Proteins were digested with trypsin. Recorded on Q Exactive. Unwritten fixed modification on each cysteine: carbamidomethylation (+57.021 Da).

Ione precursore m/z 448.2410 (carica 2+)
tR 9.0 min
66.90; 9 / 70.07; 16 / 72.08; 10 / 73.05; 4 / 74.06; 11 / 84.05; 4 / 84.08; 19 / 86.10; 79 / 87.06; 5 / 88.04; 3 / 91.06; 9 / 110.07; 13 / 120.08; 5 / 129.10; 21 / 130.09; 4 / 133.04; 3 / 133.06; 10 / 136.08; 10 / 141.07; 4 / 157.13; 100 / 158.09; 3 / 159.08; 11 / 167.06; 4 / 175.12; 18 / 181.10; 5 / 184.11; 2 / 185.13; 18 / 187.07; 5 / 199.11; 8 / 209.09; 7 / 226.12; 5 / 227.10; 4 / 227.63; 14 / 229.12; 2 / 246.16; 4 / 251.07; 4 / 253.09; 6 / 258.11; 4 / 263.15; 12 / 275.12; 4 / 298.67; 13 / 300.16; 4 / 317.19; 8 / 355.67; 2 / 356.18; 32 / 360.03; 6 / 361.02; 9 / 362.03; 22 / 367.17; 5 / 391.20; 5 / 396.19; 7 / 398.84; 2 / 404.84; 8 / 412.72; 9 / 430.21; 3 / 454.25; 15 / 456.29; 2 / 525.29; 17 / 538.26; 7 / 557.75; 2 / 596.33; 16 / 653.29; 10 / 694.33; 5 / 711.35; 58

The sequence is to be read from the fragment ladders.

The 2+ precursor at m/z 448.2410 corresponds to a neutral mass of 894.467 Da.

y ions read from the C-terminal end; the starting point is water plus a proton (19.018):
y1 175.12: +156.10 = R
y2 246.16: +71.04 = A
y3 317.19: +71.03 = A
y4 454.25: +137.06 = H
y5 525.29: +71.04 = A
y6 596.33: +71.04 = A
y7 711.35: +115.02 = D
Beyond the last y ion, up to the whole peptide (MH+): 184.12 = possibly A + L/I (order not shown)

b ions read from the N-terminal end; the starting point is a proton (1.007):
b2 185.13: +184.12 = possibly A + L/I (order not shown)
b3 300.16: +115.03 = D

Partial sequence: (184.12 Da)DAAHAAR.

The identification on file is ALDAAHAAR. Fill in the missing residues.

Gap 184.12 -> AL (184.121)
Whole peptide: calculated 894.467 Da, measured 894.467.

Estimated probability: 99%
Ions assigned: immonium L/I = 86.10; immonium D = 88.04; immonium H = 110.07; a2 = 157.13; y1-NH3 = 158.09; int DA-CO = 159.08; y1 = 175.12; b2 = 185.13; int DA = 187.07; y4++ = 227.63; int LD = 229.12; y2 = 246.16; int DAA = 258.11; y5++ = 263.15; y6++ = 298.67; b3 = 300.16; y3 = 317.19; y7++ = 356.18; y8++ = 412.72; y4 = 454.25; y5 = 525.29; y6 = 596.33; y7-NH3 = 694.33; y7 = 711.35